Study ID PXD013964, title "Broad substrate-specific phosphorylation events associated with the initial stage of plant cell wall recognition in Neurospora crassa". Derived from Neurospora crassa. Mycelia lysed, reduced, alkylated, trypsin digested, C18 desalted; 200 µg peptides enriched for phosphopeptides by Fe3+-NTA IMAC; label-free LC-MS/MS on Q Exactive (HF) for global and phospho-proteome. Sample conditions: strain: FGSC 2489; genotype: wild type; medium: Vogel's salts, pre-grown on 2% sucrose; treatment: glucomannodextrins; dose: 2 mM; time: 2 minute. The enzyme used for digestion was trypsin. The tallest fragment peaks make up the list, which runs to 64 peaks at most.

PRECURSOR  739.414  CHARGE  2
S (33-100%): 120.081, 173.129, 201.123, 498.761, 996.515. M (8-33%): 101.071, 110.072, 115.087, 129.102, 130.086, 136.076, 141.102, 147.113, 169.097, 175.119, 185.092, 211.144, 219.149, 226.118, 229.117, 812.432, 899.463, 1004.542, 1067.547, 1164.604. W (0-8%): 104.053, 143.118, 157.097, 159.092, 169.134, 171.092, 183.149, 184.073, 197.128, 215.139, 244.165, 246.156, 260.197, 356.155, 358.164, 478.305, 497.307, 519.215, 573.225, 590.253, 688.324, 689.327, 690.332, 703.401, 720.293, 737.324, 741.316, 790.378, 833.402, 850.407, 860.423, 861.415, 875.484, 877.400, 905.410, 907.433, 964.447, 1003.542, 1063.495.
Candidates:
  TVIPAPSGNYAFIK, 90%
Mods: none | Theoretical neutral mass: 1476.7977 Da | Share of listed intensity explained: 65% | Bonds covered: 9 of 13 | Protein: non-specific serine/threonine protein kinase (stk-31, Q7S6A6) | Measured neutral mass: 1476.813 Da
Peaks accounted for:
120.081  immonium F
129.102  y1-H2O+
130.086  y1-NH3+
136.076  immonium Y
141.102  internal PA-CO
147.113  y1+
157.097  internal PS-CO
169.097  internal PA
173.129  a2+
183.149  internal IP-CO
185.092  internal PS
201.123  b2+
211.144  internal IP
260.197  y2+
356.155  internal PSGN
478.305  y4+
498.761  y9++
590.253  internal PSGNYA
812.432  y7+
899.463  y8+
996.515  y9+
1067.547  y10+
1164.604  y11+